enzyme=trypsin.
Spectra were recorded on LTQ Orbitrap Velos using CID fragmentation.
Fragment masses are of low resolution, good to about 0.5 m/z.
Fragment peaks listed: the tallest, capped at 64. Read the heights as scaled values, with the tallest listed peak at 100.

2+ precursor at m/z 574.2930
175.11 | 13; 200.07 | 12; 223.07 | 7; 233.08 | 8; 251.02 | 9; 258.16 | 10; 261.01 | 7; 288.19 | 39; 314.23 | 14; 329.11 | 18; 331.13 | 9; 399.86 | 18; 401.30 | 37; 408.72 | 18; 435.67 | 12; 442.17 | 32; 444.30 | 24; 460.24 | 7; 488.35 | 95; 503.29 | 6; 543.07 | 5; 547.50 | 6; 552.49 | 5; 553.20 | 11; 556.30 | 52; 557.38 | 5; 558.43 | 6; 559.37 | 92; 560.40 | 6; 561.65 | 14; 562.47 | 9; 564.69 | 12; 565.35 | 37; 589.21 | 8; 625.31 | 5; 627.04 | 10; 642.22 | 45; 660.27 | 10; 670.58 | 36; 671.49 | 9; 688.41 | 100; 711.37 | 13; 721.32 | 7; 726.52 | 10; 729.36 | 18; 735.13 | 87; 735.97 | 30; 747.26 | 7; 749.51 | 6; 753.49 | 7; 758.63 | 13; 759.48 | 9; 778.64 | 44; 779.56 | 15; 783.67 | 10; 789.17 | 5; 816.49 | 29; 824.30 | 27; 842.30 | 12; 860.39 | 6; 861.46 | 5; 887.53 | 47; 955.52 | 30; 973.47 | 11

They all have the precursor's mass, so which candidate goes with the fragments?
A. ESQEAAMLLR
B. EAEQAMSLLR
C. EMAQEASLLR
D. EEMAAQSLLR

Chosen: C (EMAQEASLLR).

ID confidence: 0.99
Peak assignments: 175.11 y1; 288.19 y2; 401.30 y3; 488.35 y4; 559.37 y5; 688.41 y6; 816.49 y7; 408.72 y7++; 887.53 y8; 444.30 y8++; 261.01 b2; 460.24 b4; 589.21 b5; 660.27 b6; 747.26 b7; 860.39 b8; 973.47 b9; 314.23 b3-H2O; 442.17 b4-H2O; 642.22 b6-H2O; 729.36 b7-H2O; 842.30 b8-H2O; 955.52 b9-H2O; 233.08 a2; 565.35 p-H2O++; 560.40 y5 iso1